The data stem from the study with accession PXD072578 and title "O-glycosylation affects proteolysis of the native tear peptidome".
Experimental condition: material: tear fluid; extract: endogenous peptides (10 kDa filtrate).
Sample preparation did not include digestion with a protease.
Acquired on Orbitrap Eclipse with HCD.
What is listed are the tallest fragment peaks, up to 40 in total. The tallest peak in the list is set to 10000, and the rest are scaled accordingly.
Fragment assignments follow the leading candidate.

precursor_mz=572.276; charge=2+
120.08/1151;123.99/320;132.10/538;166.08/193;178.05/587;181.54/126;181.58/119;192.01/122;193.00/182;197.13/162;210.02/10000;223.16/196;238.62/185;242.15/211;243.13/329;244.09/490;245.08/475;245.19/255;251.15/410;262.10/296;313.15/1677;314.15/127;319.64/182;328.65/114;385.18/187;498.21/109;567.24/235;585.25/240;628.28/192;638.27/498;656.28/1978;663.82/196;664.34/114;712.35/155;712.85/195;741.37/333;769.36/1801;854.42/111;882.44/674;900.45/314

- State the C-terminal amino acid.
  D = aspartate.

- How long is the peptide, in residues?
  10 residues in total.

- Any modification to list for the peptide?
  Yes. Modification(s): carbamidomethylation on C4.

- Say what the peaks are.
  656.28 b6, 769.36 b7, 882.44 b8, 638.27 b6-H2O, 244.09 y2-H2O, 245.08 y2-NH3, 251.15 b2, 741.37 a7, 262.10 y2, 585.25 b5, 567.24 b5-H2O, 223.16 a2, 385.18 b7++, 319.64 b6-H2O++, 328.65 b6++, 498.21 b4

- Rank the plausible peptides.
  {"HLSC(cam)SALLQD": "secure"}

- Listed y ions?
  y2.

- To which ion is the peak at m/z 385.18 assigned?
  m/z 385.18 is b7++: the first 7 residues (HLSCSAL), charge 2+.